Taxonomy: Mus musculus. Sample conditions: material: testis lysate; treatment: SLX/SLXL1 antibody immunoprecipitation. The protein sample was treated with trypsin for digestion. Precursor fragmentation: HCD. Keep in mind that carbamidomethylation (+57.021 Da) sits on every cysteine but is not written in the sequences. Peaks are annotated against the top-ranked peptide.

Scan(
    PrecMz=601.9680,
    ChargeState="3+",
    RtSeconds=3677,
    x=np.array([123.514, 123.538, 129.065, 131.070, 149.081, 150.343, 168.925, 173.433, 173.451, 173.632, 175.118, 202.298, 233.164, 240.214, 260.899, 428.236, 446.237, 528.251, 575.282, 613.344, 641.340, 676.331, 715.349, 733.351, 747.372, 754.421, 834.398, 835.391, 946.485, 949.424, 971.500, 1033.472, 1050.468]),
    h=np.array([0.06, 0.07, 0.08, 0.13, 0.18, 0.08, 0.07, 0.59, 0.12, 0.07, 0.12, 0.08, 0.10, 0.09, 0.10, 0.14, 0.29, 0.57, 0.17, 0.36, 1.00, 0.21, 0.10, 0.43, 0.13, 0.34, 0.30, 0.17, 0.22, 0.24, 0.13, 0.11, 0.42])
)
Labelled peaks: [(641.34, "b6"), (528.25, "b5"), (733.35, "y7"), (1050.47, "y10"), (613.34, "a6"), (754.42, "b7"), (834.40, "y8"), (446.24, "y4"), (949.42, "y9"), (676.33, "y6"), (575.28, "y5"), (428.24, "b8^2"), (175.12, "y1"), (715.35, "y7-H2O")]
Ranked matches:
#1 RADANLLTDTGTESSPR (99%)
Elemental formula: C72H122N24O30; Calculated mass: 1802.8759 Da; Mass error: +3.5 ppm; Source protein: Exosome complex component RRP46 (Exosc5, Q9CRA8); Location: 6-22; Measured neutral mass: 1802.882 Da; Residues the ladder does not order: R1-N5, S14-P16